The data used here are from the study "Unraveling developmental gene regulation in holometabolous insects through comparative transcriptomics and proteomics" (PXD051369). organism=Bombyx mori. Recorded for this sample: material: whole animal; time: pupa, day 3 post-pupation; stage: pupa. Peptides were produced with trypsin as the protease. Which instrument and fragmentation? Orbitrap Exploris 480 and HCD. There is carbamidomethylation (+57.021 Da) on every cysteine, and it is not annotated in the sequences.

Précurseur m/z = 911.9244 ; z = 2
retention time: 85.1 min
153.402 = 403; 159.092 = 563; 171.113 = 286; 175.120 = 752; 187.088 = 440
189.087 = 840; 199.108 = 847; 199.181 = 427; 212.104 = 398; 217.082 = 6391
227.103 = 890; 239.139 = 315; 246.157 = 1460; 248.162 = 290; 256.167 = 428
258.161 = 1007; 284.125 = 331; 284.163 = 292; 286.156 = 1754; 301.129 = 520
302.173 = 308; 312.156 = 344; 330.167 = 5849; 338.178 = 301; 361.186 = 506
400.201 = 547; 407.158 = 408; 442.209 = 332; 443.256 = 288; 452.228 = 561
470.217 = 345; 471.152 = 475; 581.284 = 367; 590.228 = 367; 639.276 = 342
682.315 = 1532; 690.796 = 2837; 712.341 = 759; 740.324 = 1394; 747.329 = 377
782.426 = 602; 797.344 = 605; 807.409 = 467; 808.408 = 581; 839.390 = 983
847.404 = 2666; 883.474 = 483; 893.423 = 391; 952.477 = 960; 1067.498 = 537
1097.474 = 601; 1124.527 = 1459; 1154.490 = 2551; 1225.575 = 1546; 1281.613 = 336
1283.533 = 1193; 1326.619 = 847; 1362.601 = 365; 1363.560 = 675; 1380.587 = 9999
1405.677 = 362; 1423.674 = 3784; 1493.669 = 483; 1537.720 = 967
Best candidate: SELLPEGWNDTENYR
Confidence: 0.90
Calculated mass: 1821.8170 Da | Explained intensity: 56% | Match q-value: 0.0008 | Protein: Proteasome inhibitor PI31 subunit (101736771, A0A8R1WJR8) | Residues: 58-72 | Species: Bombyx mori | Residues the ladder does not order: S1-E2, W8-N9, T11-E12, N13-Y14
Peak annotations: y11 (1380.587), b2 (217.082), b3 (330.167), y11 2+ (690.796), y9 (1154.490), y5 (682.315), y10 (1283.533), int(PE) (227.103), int(PE-CO) (199.108), a2 (189.087), y1 (175.120), y11-NH3 (1363.560), y6 (797.344), y8 (1097.474), Imm-W (159.092), y3 (452.228), int(WN) (301.129), y12 (1493.669), int(ENY) (407.158), b3-H2O (312.156), int(PEG) (284.125), a3 (302.173), b4 (443.256)